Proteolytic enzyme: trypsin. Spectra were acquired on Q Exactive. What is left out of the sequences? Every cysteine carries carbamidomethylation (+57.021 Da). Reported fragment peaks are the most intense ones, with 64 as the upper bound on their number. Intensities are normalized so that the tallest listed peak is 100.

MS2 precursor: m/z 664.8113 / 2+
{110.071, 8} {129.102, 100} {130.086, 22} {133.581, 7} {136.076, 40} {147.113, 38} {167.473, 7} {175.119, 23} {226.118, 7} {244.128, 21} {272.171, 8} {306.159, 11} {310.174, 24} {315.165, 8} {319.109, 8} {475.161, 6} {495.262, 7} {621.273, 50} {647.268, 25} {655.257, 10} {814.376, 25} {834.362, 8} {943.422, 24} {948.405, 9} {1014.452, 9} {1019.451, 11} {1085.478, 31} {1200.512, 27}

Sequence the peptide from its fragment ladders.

The precursor's neutral mass is 1327.608 Da, given m/z 664.8113 and charge 2+.

Reading from the C-terminal end, the y series starts at water plus a proton (19.018):
y1 147.113: +128.095 = K
y2 310.174: +163.061 = Y
y4 495.262: +185.088 = possibly A + N, or G + Q
y? 814.376: +319.114 = a stretch of undetermined residues
y? 943.422: +129.046 = E
y? 1014.452: +71.030 = A
y? 1085.478: +71.026 = A
y? 1200.512: +115.034 = D
Step from the last y ion to MH+: 128.10 = K

Series: b; read from: N-terminus; start: a proton (1.007):
b2 244.128: +243.121 = possibly D + K, or G + W, or R + S
b3 315.165: +71.037 = A
b? 834.362: +519.197 = a stretch of undetermined residues
b? 948.405: +114.043 = N
b? 1019.451: +71.046 = A
Remaining mass between the last b ion and MH+ - H2O: 291.15 = possibly K + Y

From these steps alone: KDAAE[319.114 Da]NAYK.

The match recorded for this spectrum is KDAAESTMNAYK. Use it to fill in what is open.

- STM: calculated 319.120, observed 319.114
Total: 1327.608 Da calculated, 1327.608 Da from the precursor.

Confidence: 99%
Peak identities: y1-H2O at 129.102, y1-NH3 at 130.086, imm. Y at 136.076, y1 at 147.113, b2-H2O at 226.118, b2 at 244.128, y2 at 310.174, b3 at 315.165, y4 at 495.262, y7 at 814.376, b8 at 834.362, y8 at 943.422, b9 at 948.405, y9 at 1014.452, b10 at 1019.451, y10 at 1085.478, y11 at 1200.512